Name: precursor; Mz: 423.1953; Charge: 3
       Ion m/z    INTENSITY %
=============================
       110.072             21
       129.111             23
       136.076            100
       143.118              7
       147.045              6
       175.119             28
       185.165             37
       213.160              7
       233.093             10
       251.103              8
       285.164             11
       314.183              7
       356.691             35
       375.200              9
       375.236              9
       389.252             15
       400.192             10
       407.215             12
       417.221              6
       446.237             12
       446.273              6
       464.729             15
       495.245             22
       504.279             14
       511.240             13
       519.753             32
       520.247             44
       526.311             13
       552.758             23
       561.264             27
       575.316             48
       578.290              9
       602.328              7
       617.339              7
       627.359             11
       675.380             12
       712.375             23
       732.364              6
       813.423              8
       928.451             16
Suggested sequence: YDGGYHAETVR (99%)
Modifications: none
Calculated monoisotopic mass: 1266.5629 Da
Mass error: +0.9 ppm
Share of listed intensity explained: 45%
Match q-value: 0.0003
Source protein: Hypothetical conserved protein (RHE_PE00018, Q2K013)
Position in protein: 90-100
Organism: Rhizobium etli
Precursor neutral mass: 1266.564 Da
Peak identities: H immonium at 110.072, Y immonium at 136.076, y1 at 175.119, a2 at 251.103, y6(2+) at 356.691, y3 at 375.236, y9(2+) at 495.245, y4 at 504.279, y10(2+) at 552.758, y5 at 575.316, y6 at 712.375

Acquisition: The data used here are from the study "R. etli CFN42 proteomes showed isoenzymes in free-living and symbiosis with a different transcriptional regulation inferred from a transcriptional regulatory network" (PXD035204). The sample was prepared from Rhizobium etli CFN 42. Experimental condition: strain: CFN42; material: free-living cells; setting: free-living culture; time: 6 h growth; medium: minimal medium with ammonium chloride and succinate. Digestion was done with trypsin. The instrument was LTQ, and the fragmentation method was HCD.